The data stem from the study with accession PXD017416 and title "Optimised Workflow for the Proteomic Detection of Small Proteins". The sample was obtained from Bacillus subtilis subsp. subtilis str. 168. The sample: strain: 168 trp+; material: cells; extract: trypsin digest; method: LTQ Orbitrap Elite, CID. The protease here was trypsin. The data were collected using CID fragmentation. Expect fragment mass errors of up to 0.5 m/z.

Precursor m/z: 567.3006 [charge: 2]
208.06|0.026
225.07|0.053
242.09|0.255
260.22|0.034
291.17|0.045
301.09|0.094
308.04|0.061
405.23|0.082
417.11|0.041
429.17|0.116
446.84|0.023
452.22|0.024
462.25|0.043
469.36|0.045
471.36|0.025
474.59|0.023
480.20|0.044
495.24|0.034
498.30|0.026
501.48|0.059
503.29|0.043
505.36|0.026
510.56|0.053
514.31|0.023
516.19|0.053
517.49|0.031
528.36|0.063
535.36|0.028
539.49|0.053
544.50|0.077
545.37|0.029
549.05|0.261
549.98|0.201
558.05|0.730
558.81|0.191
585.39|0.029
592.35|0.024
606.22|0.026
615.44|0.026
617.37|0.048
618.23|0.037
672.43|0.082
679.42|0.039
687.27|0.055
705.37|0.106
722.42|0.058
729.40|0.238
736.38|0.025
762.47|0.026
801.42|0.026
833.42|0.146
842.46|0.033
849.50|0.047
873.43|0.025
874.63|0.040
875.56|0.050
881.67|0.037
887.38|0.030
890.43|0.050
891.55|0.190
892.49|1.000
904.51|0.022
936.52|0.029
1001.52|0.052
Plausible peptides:
- IQYGGSVKPAN (0.99)
PTMs: none
Chemical formula: C50H80N14O16
Precursor mass error: -0.9 ppm
Taxon: Bacillus subtilis
Observed mass: 1132.587 Da
Cleavage: one end was not made by the enzyme
Annotation: y3 301.09, y4 429.17, y5 528.36, y6 615.44, y7 672.43, y8 729.40, y9 892.49, b2 242.09, b3 405.23, b4 462.25, b6 606.22, b7 705.37, b8 833.42, b10 1001.52, b2-NH3 225.07, b7-H2O 687.27, prec-H2O^2 558.05